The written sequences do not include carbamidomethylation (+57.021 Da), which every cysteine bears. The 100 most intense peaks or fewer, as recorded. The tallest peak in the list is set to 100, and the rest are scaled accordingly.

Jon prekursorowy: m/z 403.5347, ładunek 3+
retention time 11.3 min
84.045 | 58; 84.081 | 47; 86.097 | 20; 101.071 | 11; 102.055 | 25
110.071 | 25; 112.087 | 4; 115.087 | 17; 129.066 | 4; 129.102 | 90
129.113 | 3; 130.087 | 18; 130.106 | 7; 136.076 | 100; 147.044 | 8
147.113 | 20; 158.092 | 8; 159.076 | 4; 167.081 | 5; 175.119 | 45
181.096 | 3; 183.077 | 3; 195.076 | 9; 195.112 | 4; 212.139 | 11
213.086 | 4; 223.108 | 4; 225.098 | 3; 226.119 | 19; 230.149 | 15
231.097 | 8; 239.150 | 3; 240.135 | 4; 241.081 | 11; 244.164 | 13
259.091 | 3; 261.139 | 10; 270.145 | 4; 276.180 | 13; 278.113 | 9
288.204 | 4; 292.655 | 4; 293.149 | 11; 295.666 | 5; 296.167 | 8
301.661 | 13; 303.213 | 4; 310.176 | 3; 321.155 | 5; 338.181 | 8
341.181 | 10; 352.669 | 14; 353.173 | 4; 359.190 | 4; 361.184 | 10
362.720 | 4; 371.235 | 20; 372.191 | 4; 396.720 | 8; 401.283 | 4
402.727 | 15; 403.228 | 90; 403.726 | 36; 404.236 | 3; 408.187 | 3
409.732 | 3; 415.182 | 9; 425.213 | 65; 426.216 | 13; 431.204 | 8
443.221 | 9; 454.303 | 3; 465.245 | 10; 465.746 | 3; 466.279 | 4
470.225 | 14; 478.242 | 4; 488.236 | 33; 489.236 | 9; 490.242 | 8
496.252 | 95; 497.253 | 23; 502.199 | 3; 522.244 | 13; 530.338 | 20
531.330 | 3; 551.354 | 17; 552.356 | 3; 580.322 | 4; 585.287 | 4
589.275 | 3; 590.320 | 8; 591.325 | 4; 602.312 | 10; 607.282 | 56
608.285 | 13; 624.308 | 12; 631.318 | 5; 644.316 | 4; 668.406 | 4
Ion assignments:
m/z 84.045: immonium E-H2O
m/z 84.081: immonium K-NH3
m/z 101.071: immonium Q
m/z 102.055: immonium E
m/z 112.087: immonium R-NH3
m/z 129.113: immonium R
m/z 136.076: immonium Y
m/z 158.092: y1-NH3
m/z 159.076: internal-AS
m/z 175.119: y1
m/z 212.139: b2-H2O
m/z 226.119: internal-PQ
m/z 230.149: b2
m/z 231.097: internal-EE-CO
m/z 241.081: internal-EE-H2O
m/z 259.091: internal-EE
m/z 293.149: b5++
m/z 321.155: y2-NH3
m/z 338.181: y2
m/z 341.181: b3-H2O
m/z 352.669: y6-NH3++
m/z 353.173: y6-NH3++ iso1
m/z 359.190: b3
m/z 361.184: y6++
m/z 408.187: y3-NH3
m/z 425.213: y3
m/z 426.216: y3 iso1
m/z 470.225: b4-H2O
m/z 478.242: y4-H2O
m/z 488.236: b4
m/z 489.236: b4 iso1
m/z 496.252: y4
m/z 497.253: y4 iso1
m/z 585.287: b5
m/z 607.282: y5-NH3
m/z 608.285: y5-NH3 iso1
m/z 624.308: y5
Call: TKEEPQASYR, very high, 99%
PTMs: none; Molecular formula: C51H81N15O19; Bond coverage: 8 of 9; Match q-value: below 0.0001; Species: Nasonia vitripennis; Neutral mass: 1207.582 Da; Residues whose order the peaks leave open: T1-K2

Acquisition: Organism: Nasonia vitripennis. For digestion, trypsin was used. Instrument | Q Exactive HF.